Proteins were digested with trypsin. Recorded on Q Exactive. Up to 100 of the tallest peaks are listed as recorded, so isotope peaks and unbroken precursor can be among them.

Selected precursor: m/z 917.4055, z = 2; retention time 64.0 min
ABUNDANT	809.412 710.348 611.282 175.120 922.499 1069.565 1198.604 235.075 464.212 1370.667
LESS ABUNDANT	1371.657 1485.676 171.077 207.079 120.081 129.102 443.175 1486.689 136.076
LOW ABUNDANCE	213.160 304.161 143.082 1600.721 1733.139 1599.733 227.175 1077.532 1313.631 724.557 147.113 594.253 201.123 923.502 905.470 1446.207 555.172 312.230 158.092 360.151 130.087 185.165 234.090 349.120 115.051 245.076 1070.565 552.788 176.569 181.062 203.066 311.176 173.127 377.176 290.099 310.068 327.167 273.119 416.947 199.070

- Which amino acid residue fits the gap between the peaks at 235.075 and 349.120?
  The observed gap, 114.045, agrees with the residue mass of asparagine (N), 114.043.

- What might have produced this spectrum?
  M[Oxidation]SNDGDEFIVVFSSDR [99%]

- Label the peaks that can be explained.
  immonium F 120.081 | y1-NH3 158.092 | b2-CH4SO 171.077 | y1 175.120 | internal IV-CO 185.165 | internal SD 203.066 | a2 207.079 | internal IV 213.160 | b2 235.075 | internal DE 245.076 | y2-NH3 273.119 | internal SSD 290.099 | internal IVV 312.230 | b3 349.120 | y3-NH3 360.151 | y3 377.176 | y4 464.212 | y5-NH3 594.253 | y5 611.282 | y6 710.348 | y7 809.412 | y8-NH3 905.470 | y8 922.499 | y8 isotope 923.502 | y9 1069.565 | y9 isotope 1070.565 | y10 1198.604 | y11 1313.631 | y12 1370.667 | y13 1485.676 | y13 isotope 1486.689 | y14 1599.733

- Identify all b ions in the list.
  b2 and b3.

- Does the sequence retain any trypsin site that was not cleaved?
  No.